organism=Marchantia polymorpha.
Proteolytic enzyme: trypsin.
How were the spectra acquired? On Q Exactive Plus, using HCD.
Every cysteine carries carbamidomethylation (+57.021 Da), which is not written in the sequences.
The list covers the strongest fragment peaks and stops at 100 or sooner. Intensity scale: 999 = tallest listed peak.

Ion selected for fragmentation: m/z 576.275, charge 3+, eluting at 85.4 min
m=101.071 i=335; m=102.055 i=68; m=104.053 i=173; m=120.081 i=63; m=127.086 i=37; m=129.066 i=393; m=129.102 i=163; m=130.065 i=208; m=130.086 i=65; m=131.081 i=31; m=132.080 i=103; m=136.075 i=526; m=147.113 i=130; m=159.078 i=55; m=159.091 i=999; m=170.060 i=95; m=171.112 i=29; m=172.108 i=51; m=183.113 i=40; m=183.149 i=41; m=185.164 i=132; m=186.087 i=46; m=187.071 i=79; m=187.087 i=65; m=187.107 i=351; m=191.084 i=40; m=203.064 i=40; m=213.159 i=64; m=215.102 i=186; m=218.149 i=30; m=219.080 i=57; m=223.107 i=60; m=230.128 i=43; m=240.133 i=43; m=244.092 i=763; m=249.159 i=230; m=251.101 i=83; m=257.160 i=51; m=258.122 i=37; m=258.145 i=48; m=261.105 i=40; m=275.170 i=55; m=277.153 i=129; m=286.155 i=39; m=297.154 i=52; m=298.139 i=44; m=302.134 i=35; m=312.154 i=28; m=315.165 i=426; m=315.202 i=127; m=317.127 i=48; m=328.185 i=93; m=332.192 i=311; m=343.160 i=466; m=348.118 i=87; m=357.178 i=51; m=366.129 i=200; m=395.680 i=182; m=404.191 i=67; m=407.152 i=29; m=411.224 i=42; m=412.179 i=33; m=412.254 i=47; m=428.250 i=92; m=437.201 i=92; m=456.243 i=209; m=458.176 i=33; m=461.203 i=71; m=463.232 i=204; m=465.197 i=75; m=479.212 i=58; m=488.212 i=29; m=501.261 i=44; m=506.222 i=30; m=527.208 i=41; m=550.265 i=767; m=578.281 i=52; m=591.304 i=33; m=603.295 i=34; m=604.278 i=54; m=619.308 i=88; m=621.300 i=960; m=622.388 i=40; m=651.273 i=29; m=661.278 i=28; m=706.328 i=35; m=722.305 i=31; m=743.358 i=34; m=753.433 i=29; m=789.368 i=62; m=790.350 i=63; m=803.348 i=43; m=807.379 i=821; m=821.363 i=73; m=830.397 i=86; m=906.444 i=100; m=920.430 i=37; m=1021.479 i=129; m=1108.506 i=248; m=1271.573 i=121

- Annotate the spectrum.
  - 147.113: y1+ +K
- 275.170: y2+ +Q
- 332.192: y3+ +G
- 463.232: y4+ +M
- 550.265: y5+ +S
- 621.300: y6+ +A
- 807.379: y7+ +W
- 404.191: y7++
- 906.444: y8+ +V
- 1021.479: y9+ +D
- 1108.506: y10+ +S
- 1271.573: y11+ +Y
- 129.066: b2+ +GA
- 244.092: b3+ +D
- 343.160: b4+ +V
- 456.243: b5+ +I
- 619.308: b6+ +Y
- 821.363: b8+ +SD
- 920.430: b9+ +V
- 129.102: y1-H2O+
- 130.086: y1-NH3+
- 257.160: y2-H2O+
- 258.145: y2-NH3+
- 315.165: y3-NH3+
- 603.295: y6-H2O+
- 604.278: y6-NH3+
- 789.368: y7-H2O+
- 790.350: y7-NH3+
- 395.680: y7-NH3++
- 803.348: b8-H2O+
- 101.071: a2+
- 428.250: a5+
- 131.081: int. AS-CO
- 159.078: int. AS
- 185.164: int. VI-CO
- 186.087: int. GQ
- 187.071: int. AD
- 187.107: int. DV-CO
- 191.084: int. SM-CO
- 203.064: int. SD
- 213.159: int. VI
- 215.102: int. DV
- 219.080: int. SM
- 223.107: int. YS-CO
- 230.128: int. WA-CO
- 249.159: int. IY-CO
- 251.101: int. YS
- 258.122: int. WA
- 277.153: int. IY
- 286.155: int. VW
- 302.134: int. SDV
- 317.127: int. MGQ
- 328.185: int. DVI
- 348.118: int. YSD-H2O
- 366.129: int. YSD
- 465.197: int. YSDV
- 479.212: int. IYSD
- 488.212: int. SDVW
- 104.053: immonium M
- 136.075: immonium Y
- 159.091: immonium W

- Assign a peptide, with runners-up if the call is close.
  GADVIYSDVWASMGQK [0.99]

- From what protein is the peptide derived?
  ornithine carbamoyltransferase (AXG93_2852s1150, A0A176WMB9), residues 303 to 318.

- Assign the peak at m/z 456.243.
  Identity of m/z 456.243: b5+ - the first 5 residues (GADVI), charge 1+.

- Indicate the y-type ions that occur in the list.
  y1, y2, y3, y4, y5, y6, y7, y8, y9, y10 and y11.

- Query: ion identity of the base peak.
  m/z 159.091, ion immonium W, the immonium ion of tryptophan.